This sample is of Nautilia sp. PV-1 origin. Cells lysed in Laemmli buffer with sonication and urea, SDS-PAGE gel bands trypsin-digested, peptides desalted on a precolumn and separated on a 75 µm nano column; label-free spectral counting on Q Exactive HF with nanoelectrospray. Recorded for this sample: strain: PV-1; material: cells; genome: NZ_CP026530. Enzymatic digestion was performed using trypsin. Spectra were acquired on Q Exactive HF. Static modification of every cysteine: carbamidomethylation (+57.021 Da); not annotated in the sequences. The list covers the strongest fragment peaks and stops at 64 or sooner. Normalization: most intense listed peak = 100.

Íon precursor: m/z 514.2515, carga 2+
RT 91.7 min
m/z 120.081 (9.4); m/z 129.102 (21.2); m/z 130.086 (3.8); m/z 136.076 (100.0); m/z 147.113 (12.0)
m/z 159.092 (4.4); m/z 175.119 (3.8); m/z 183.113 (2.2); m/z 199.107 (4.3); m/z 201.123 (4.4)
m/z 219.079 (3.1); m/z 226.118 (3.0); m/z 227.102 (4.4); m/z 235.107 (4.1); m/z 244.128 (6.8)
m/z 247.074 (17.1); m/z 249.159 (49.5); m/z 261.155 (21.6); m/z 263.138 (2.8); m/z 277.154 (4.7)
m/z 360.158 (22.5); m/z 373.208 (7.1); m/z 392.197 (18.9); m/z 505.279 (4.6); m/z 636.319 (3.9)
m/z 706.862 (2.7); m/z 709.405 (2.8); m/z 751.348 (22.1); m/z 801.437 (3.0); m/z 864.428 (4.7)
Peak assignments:
| m/z | ion |
|---|---|
| 147.11 | y1 |
| 261.16 | y2 |
| 392.20 | y3 |
| 505.28 | y4 |
| 751.35 | y6 |
| 864.43 | y7 |
| 277.15 | b2 |
| 129.10 | y1-18 |
| 130.09 | y1-17 |
| 244.13 | y2-17 |
| 249.16 | a2 |
| 219.08 | internal DM-28 |
| 247.07 | internal DM |
| 360.16 | internal LDM |
| 136.08 | immonium Y |
Best match: YLDMIMNK [99%]
Molecular formula: C45H74N10O13S2 | Theoretical neutral mass: 1026.4878 Da | Matched intensity: 83% | Backbone bonds with an ion: 6 of 7 | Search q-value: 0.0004 | Observed mass: 1026.488 Da | Residues the ladder does not order: D3-M4